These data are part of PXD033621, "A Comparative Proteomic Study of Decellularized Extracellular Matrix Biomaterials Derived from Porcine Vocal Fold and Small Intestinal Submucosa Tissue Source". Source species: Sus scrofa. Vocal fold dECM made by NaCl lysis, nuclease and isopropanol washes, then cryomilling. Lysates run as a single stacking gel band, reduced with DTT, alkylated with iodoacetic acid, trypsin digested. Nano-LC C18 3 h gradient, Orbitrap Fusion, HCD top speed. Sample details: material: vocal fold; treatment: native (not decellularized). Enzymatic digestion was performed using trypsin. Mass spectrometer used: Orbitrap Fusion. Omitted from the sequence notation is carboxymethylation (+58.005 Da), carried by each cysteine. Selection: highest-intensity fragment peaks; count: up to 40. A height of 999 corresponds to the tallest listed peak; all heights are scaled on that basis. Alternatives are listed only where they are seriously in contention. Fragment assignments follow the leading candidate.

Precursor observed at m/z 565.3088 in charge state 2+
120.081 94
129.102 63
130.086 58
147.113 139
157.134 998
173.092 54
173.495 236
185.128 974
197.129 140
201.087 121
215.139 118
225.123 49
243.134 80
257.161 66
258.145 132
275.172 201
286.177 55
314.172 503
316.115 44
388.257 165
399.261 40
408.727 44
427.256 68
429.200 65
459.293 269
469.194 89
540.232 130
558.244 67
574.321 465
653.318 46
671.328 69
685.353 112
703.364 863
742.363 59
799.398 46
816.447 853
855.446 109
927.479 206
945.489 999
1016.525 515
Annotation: 147.113 is y1, 275.172 is y2, 388.257 is y3, 459.293 is y4, 574.321 is y5, 703.364 is y6, 816.447 is y7, 408.727 is y7++, 945.489 is y8, 1016.525 is y9, 185.128 is b2, 314.172 is b3, 427.256 is b4, 671.328 is b6, 742.363 is b7, 855.446 is b8, 129.102 is y1-H2O, 130.086 is y1-NH3, 257.161 is y2-H2O, 258.145 is y2-NH3, 685.353 is y6-H2O, 927.479 is y8-H2O, 653.318 is b6-H2O, 157.134 is a2, 286.177 is a3, 399.261 is a4, 173.092 is int(AE-CO), 201.087 is int(AE), 215.139 is int(EL-CO), 225.123 is int(EL-H2O), 243.134 is int(EL), 316.115 is int(EDA), 429.200 is int(LEDA)
Candidate: LAELEDALQK [99%]
Chemical formula: C49H84N12O18 | Monoisotopic mass: 1128.6027 Da | Precursor mass error: +0.3 ppm | Bonds covered: 9 of 9 | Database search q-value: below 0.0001 | Precursor neutral mass: 1128.603 Da